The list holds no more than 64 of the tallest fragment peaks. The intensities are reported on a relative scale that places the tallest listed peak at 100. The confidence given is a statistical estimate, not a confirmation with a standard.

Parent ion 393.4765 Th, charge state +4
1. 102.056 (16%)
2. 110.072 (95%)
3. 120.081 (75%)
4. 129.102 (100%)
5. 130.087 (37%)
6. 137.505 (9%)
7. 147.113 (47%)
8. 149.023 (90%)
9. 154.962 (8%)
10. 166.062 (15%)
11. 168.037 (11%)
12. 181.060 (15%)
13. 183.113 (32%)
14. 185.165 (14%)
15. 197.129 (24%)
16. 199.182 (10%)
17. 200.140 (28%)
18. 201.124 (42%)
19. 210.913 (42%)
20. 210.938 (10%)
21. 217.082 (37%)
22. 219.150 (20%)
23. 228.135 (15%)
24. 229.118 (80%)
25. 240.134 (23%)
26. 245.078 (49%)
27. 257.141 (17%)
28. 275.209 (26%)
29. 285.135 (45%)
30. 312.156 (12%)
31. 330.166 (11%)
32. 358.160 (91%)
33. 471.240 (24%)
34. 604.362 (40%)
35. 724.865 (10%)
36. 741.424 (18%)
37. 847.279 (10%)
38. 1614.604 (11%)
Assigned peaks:
y1	147.113
y2	275.209
y5	604.362
y6	741.424
b2	229.118
b3	358.160
b4	471.240
y1-H2O	129.102
y1-NH3	130.087
a2	201.124
a3	330.166
internal DE-CO	217.082
internal DE	245.078
internal FH-CO	257.141
internal FH	285.135
immonium E	102.056
immonium H	110.072
immonium F	120.081
Proposed sequence: IDEIIVFHSLEKK
Match probability: 0.99
Alternatives: none
Modified residues: none
Elemental formula: C73H119N17O21
Organism: Bacillus subtilis

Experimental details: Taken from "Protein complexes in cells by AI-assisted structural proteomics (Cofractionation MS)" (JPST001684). The sample derives from Bacillus subtilis subsp. subtilis str. 168. Sample conditions: strain: 168. The enzyme used for digestion was trypsin. Run on Q Exactive.